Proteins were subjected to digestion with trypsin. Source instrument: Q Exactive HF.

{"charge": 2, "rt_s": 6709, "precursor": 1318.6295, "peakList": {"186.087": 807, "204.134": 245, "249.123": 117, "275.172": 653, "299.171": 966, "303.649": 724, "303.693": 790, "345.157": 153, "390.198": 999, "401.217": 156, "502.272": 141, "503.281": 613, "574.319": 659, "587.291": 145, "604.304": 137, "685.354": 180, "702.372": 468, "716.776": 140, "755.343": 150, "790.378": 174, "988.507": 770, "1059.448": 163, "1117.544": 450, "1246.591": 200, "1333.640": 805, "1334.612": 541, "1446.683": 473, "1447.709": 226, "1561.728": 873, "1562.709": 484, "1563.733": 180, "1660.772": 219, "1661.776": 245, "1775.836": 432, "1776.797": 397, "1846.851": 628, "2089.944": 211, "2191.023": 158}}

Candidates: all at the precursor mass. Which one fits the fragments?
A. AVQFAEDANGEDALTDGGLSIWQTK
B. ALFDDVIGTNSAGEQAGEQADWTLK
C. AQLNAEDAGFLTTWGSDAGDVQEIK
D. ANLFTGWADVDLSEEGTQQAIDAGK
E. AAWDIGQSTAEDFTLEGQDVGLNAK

Best fit: D
Counting the matched b and y ions gives 2 for A, 3 for B, 0 for C, 21 for D and 0 for E.

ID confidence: 99%
Interpreted peaks:
* 390.198 = y4
* 299.171 = b3
* 1561.728 = y15
* 186.087 = b2
* 1333.640 = y13
* 988.507 = y10
* 574.319 = y6
* 275.172 = y3
* 1846.851 = y18
* 503.281 = y5
* 1446.683 = y14
* 702.372 = y7
* 1117.544 = y11
* 1775.836 = y17
* 1661.776 = y16 isotope
* 204.134 = y2
* 1660.772 = y16
* 2089.944 = y20
* 1246.591 = y12
* 685.354 = y7-17
* 790.378 = b7
* 2191.023 = y21
* 345.157 = internal TGW
* 587.291 = b6-17
* 604.304 = b6
* 249.123 = internal FT